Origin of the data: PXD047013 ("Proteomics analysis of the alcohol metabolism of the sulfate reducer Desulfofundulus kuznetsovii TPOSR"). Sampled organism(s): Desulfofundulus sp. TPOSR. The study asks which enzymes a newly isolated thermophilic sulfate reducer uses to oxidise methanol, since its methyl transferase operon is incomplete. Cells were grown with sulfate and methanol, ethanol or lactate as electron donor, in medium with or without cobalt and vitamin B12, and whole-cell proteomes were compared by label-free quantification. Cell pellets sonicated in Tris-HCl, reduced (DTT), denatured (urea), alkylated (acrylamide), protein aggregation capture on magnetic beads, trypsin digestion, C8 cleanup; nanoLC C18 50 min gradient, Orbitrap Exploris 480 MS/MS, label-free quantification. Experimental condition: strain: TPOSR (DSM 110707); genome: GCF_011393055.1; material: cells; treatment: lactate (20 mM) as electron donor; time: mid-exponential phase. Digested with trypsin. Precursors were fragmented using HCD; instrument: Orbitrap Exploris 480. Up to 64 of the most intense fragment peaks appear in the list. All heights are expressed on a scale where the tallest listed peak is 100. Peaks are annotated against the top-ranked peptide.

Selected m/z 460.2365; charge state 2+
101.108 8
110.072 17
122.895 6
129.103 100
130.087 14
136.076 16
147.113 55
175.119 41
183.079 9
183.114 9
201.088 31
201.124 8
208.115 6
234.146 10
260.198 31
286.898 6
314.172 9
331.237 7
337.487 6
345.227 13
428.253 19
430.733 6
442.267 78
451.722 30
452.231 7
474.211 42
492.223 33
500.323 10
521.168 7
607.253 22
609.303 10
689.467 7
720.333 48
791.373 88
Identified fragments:
175.119: y1
492.223: y3
607.253: y4
720.333: y5
791.373: y6
428.253: b4
474.211: y3-H2O
183.114: b2-NH3
101.108: a1
451.722: precursor-NH3²⁺
Peptide call: KALDW[Oxidation]DR - more likely than not